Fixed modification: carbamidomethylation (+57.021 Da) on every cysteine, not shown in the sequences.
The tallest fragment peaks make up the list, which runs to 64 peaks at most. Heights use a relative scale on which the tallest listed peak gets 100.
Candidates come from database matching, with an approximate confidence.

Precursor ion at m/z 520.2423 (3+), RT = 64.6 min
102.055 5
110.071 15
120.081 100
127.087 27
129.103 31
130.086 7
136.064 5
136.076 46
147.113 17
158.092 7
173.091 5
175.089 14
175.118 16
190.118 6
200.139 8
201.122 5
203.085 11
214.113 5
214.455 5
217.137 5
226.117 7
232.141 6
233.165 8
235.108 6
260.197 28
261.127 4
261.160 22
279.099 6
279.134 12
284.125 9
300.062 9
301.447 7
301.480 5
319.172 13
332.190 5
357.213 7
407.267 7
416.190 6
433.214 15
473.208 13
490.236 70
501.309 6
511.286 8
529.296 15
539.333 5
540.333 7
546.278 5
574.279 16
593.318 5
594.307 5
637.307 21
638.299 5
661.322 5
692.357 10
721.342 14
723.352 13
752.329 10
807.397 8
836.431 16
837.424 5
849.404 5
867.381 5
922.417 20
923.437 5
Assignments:
- 175.118: y1 +R
- 232.141: y2 +G
- 319.172: y3 +S
- 433.214: y4 +N
- 490.236: y5 +G
- 637.307: y6 +F
- 752.329: y7 +D
- 357.213: b3 +KLD
- 529.296: b5 +TA
- 692.357: b6 +Y
- 807.397: b7 +D
- 922.417: b8 +D
- 158.092: y1-NH3
- 416.190: y4-NH3
- 473.208: y5-NH3
- 511.286: b5-H2O
- 173.091: internal TA
- 235.108: internal AY
- 279.099: internal YD
- 120.081: imm. F
- 136.076: imm. Y
Leading candidate: KLDTAYDDFGNSGR [confident, 99%]
Calculated monoisotopic mass: 1557.7059 Da
Error: -0.6 ppm
Bonds covered: 10 of 13
Neutral mass: 1557.705 Da

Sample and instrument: Sample from Sus scrofa domesticus. Proteolysis: trypsin. Instrument: Q Exactive HF, HCD.